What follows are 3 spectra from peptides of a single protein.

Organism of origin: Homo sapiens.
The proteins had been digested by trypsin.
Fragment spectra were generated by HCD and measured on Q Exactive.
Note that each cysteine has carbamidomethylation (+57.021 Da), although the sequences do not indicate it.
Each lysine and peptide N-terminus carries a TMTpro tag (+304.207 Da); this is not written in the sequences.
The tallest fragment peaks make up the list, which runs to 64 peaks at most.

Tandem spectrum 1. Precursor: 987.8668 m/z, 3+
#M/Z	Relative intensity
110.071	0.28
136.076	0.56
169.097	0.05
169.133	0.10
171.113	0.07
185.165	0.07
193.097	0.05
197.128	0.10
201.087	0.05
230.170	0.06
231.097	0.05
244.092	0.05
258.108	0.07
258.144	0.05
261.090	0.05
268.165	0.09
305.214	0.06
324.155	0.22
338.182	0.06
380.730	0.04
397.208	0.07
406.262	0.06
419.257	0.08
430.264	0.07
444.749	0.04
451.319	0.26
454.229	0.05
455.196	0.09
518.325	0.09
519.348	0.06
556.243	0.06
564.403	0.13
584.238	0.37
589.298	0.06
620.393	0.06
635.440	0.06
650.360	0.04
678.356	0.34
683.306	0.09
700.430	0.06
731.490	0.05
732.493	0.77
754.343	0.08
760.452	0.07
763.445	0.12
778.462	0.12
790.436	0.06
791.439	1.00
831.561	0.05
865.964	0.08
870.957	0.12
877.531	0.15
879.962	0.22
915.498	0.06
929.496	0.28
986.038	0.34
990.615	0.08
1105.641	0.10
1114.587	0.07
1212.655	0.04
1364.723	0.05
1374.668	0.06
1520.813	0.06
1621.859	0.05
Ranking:
#1 NVCLPPEMEVALTEDQVPALK (confidence 0.99)
Assignments: {"y1": 451.319, "y2": 564.403, "y3": 635.440, "y4": 732.493, "y5": 831.561, "b1": 419.257, "b2": 518.325, "b3": 678.356, "b4": 791.439, "b7": 1114.587, "b9": 1374.668, "y14-H2O(2+)": 915.498, "a3": 650.360, "a4": 763.445, "int. VPA": 268.165, "int. PPE": 324.155, "int. PPEM": 455.196, "int. PPEME": 584.238, "int. PPEMEV": 683.306, "intact tag": 305.214}

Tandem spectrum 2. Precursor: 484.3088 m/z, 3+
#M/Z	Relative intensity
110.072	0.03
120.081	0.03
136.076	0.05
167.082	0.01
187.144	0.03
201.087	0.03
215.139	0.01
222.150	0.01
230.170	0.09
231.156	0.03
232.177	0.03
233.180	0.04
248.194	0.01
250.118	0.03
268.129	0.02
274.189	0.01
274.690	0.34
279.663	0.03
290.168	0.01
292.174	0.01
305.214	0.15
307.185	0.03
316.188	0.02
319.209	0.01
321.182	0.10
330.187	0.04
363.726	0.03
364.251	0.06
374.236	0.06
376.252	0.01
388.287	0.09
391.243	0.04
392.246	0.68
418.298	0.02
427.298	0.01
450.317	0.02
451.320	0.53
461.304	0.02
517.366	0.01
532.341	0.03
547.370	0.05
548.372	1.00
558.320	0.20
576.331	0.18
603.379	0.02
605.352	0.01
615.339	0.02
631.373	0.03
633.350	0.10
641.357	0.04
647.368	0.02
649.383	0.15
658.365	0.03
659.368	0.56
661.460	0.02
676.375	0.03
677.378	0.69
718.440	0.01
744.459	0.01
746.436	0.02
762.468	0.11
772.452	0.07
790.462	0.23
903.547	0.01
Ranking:
#1 SPSTLLPK (confidence 0.99)
Assignments: {"y1": 451.320, "y2": 548.372, "y2(2+)": 274.690, "y3": 661.460, "b1": 392.246, "b3": 576.331, "b4": 677.378, "b5": 790.462, "b6": 903.547, "b3-H2O": 558.320, "b4-H2O": 659.368, "b5-H2O": 772.452, "a1": 364.251, "a2": 461.304, "a4": 649.383, "a5": 762.468, "int. TL-CO": 187.144, "int. TL": 215.139, "intact tag": 305.214}

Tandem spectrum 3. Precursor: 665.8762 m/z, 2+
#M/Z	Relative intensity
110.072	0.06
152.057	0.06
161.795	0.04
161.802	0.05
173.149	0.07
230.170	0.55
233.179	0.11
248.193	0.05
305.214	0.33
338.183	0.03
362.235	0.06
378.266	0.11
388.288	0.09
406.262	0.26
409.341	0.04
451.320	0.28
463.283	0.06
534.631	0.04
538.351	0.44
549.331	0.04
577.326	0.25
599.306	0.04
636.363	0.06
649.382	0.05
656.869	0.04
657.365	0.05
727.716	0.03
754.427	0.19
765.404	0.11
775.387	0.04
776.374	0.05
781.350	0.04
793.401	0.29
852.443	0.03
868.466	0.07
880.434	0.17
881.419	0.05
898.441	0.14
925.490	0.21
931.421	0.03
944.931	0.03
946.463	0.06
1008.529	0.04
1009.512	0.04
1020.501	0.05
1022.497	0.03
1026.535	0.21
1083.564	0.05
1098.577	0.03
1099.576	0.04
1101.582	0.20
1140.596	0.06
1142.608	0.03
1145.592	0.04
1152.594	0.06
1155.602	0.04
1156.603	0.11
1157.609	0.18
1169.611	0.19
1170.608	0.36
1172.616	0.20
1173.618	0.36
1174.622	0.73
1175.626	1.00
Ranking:
#1 TGNSESK (confidence 0.98)
Assignments: {"y1": 451.320, "y2": 538.351, "y4": 754.427, "y5": 868.466, "y6": 925.490, "b1": 406.262, "b2": 463.283, "b3": 577.326, "b5": 793.401, "b6": 880.434, "y3-H2O": 649.382, "b5-H2O": 775.387, "b5-NH3": 776.374, "a1": 378.266, "a3": 549.331, "a5": 765.404, "a6": 852.443, "prec-H2O(2+)": 656.869, "prec-NH3(2+)": 657.365, "intact tag": 305.214}

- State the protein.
  Microtubule-associated protein 4 (MAP4, P27816).

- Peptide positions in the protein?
  TGNSESK (57-63), NVCLPPEMEVALTEDQVPALK (533-553), SPSTLLPK (825-832).

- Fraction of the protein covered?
  36 of 1152 residues (3%).